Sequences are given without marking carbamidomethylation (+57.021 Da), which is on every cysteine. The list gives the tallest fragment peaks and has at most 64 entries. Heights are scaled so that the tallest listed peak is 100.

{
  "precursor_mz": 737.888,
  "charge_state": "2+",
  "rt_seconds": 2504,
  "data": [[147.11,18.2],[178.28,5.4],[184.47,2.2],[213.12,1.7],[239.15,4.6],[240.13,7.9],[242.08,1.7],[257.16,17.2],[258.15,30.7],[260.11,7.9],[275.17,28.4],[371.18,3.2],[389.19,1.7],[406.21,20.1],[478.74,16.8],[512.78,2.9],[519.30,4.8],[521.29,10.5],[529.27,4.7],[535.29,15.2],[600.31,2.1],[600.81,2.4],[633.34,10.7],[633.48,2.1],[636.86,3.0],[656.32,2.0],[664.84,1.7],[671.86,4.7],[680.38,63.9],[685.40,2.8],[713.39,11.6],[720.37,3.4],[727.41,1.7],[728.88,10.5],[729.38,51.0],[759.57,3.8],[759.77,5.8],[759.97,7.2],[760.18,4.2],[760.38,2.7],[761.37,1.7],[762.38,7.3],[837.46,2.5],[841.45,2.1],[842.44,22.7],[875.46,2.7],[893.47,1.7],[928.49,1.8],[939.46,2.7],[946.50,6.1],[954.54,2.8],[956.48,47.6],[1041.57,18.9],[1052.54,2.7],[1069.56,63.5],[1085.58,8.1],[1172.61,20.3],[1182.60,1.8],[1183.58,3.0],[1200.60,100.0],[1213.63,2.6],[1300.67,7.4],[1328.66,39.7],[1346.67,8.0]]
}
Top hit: DSGLRAIENLMQK
ID confidence: 99%
PTMs: none; Bond coverage: 10 of 12; Residues whose order the peaks leave open: G3-R5
Marked peaks: 147.11 is y1, 242.08 is b3-H2O, 257.16 is y2-H2O, 258.15 is y2-NH3, 260.11 is int. MQ, 275.17 is y2, 389.19 is y3-NH3, 406.21 is y3, 478.74 is b9++, 519.30 is y4, 529.27 is b5, 535.29 is b10++, 600.31 is b6, 600.81 is b11++, 633.34 is y5, 636.86 is y11++, 656.32 is b12-NH3++, 664.84 is b12++, 671.86 is y12-NH3++, 680.38 is y12++, 685.40 is a7, 713.39 is b7, 728.88 is precursor-H2O++, 729.38 is precursor-NH3++, 762.38 is y6, 842.44 is b8, 875.46 is y7, 928.49 is y8-H2O, 939.46 is b9-NH3, 946.50 is y8, 956.48 is b9, 1041.57 is a10, 1052.54 is b10-NH3, 1069.56 is b10, 1085.58 is y9-NH3, 1172.61 is a11, 1182.60 is b11-H2O, 1183.58 is b11-NH3, 1200.60 is b11, 1300.67 is a12, 1328.66 is b12

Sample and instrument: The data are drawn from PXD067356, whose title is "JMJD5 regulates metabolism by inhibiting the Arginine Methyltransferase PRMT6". Species listed for the study: Homo sapiens and Mus musculus. Experimental condition: genotype: JMJD5 catalytically dead mutant. Proteins were proteolysed with trypsin. The measurements used Orbitrap Fusion Lumos as the mass spectrometer and HCD for fragmentation.